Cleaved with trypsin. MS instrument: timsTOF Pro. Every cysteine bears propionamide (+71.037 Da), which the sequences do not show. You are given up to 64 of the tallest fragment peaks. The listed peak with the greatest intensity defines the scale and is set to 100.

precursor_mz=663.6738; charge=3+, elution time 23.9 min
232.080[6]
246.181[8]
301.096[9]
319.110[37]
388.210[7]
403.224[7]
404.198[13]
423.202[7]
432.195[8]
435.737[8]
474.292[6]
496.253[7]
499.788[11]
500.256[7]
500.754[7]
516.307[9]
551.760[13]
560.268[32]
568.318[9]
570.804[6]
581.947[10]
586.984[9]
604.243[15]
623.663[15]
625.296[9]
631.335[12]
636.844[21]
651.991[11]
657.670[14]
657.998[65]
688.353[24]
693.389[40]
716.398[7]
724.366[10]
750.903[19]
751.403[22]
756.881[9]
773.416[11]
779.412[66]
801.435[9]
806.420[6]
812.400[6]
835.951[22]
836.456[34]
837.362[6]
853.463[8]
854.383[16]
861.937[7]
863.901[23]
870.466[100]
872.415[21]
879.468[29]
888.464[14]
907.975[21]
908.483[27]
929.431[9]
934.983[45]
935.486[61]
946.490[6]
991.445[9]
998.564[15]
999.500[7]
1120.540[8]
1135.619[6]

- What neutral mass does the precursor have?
  A neutral mass of 1988.000 Da follows from (m/z − 1.00728) × 3.

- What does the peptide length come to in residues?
  The peptide is 19 residues long.

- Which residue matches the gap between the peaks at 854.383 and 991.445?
  Here the gap is 137.062, a match for histidine (H) with its residue mass of 137.059.

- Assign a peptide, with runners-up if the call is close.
  #1 CGSLGN(deam)IHHKPGGGQVEVK: very strong, 99%

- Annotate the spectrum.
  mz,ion
870.466,y9
779.412,y15 2+
657.998,p-NH3 3+
693.389,y13 2+
319.110,b3
836.456,y16 2+ isotope
560.268,b10 2+
879.468,y17 2+
908.483,y18 2+ isotope
863.901,b17-NH3 2+
751.403,y14 2+ isotope
835.951,y16 2+
872.415,b17 2+
907.975,y18 2+
636.844,y12 2+
750.903,y14 2+
854.383,b8
998.564,y10
604.243,b6
657.670,p-H2O 3+
404.198,a4
551.760,b10-NH3 2+
499.788,y10 2+
773.416,y8
516.307,int(IHHK)
568.318,y11 2+
991.445,b9
301.096,b3-H2O
435.737,y9 2+
432.195,b4
246.181,y2
423.202,int(GN(deam)IH)
716.398,y7
388.210,int(IHH)
496.253,int(PGGGQV)
474.292,y4
837.362,b8-NH3
1135.619,y11

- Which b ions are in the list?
  b3, b4, b6, b8, b9, b10 and b17.

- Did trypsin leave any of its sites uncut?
  There are none.

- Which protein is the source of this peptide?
  Microtubule-associated protein tau (MAPT, P10636), residues 639 to 657.

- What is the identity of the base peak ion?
  The ion observed at m/z 870.466 is y9. It represents the last 9 residues (PGGGQVEVK), charge 1+.